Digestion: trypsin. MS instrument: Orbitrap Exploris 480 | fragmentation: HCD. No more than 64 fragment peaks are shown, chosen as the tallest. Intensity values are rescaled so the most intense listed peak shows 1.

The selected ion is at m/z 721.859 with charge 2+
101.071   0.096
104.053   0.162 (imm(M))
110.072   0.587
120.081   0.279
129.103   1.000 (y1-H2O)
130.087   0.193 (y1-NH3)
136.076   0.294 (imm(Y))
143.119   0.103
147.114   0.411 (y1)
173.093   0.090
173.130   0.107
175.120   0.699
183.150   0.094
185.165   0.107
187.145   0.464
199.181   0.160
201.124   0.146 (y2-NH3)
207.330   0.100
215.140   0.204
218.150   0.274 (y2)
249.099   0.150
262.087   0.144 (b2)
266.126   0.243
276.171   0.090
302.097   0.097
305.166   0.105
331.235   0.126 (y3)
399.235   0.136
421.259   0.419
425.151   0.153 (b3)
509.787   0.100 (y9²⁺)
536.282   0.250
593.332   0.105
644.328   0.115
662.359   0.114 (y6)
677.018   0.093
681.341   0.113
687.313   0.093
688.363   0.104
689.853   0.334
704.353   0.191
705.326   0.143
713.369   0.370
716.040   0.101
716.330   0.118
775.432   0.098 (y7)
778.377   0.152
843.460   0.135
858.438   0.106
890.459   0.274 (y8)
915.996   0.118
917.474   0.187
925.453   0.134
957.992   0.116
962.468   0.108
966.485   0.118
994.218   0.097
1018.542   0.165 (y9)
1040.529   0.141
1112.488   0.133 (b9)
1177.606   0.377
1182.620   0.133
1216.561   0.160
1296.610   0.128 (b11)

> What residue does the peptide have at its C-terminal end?
Lysine (K).

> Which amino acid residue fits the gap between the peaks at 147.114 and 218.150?
Between the peaks lies a gap of 71.036, matching alanine (A), for which the residue mass is 71.037.

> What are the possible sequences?
M(ox)NYKDIAEMLAK
ID confidence: confident

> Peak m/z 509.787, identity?
The peak at m/z 509.787 is y9²⁺: the last 9 residues (KDIAEMLAK), charge 2+.

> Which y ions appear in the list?
y1, y2, y3, y6, y7, y8 and y9.

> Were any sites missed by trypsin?
Yes; the enzyme missed 1, after K4.